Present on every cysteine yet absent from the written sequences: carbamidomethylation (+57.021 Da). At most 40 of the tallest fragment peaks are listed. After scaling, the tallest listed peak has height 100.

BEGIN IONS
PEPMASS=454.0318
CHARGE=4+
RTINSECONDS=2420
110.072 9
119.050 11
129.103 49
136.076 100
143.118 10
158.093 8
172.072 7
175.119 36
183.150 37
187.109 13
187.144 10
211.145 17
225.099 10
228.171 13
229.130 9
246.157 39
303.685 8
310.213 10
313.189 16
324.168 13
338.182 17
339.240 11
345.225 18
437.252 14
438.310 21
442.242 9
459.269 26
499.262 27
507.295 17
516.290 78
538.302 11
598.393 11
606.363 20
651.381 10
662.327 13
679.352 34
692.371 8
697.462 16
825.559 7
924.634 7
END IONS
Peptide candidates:
- VKGVTIVKPIVYGNVAR (confidence 95%)
Modifications: none
Monoisotopic mass: 1812.0985 Da
Matched intensity: 64%
Bond coverage: 10 of 16
From protein: YEATS domain-containing protein 4 (YEATS4, O95619)
Taxon: Homo sapiens
Peak annotations: 136.08 = imm Y | 516.29 = y5 | 246.16 = y2 | 175.12 = y1 | 679.35 = y6 | 499.26 = y5-NH3 | 459.27 = y4 | 438.31 = int IVKP | 345.23 = y3 | 211.15 = b2-NH3 | 697.46 = b7 | 228.17 = b2 | 662.33 = y6-NH3 | 339.24 = int KPI | 598.39 = b6 | 310.21 = int PIV | 442.24 = y4-NH3 | 229.13 = y2-NH3 | 158.09 = y1-NH3 | 825.56 = b8 | 172.07 = int GN

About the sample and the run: Organism(s): Homo sapiens. Digested with trypsin. The data were collected using HCD fragmentation.